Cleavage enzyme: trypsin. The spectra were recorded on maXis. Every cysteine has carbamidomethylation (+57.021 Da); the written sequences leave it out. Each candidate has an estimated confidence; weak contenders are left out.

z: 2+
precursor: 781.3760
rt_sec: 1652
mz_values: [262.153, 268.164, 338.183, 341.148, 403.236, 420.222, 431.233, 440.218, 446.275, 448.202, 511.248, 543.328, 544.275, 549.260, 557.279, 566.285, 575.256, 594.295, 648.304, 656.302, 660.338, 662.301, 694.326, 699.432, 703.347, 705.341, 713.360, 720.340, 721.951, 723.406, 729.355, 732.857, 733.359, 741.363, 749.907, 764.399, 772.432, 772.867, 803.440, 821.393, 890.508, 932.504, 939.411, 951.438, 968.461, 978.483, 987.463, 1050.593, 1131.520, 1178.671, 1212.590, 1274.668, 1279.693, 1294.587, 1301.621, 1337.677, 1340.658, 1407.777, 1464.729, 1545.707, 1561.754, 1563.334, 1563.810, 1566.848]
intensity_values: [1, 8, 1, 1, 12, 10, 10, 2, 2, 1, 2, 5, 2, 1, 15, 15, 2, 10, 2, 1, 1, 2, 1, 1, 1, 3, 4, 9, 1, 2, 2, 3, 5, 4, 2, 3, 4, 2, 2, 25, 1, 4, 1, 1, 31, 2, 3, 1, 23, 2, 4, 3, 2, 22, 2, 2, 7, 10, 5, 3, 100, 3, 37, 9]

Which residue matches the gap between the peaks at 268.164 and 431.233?
Observed difference: 163.069. Matching residue: tyrosine (Y). Residue mass: 163.063.

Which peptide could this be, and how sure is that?
PGLYYFTYHASSR
Match probability: 0.99

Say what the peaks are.
262.153,y2
268.164,b3
403.236,a4
420.222,y4
431.233,b4
440.218,internal-LYY
557.279,y5
575.256,internal-YYFT
594.295,b5
694.326,b12++
720.340,y6
732.857,y12++
741.363,b6
772.867,parent-NH3++
821.393,y7
951.438,y8-NH3
968.461,y8
987.463,b8-H2O
1131.520,y9
1294.587,y10
1561.754,parent

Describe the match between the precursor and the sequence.
m/z (calc) = 781.3753; error = +0.8 ppm.

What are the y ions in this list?
y2, y4, y5, y6, y7, y8, y9, y10 and y12.

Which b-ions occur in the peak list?
b3, b4, b5, b6 and b12.

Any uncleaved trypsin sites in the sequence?
No missed cleavages.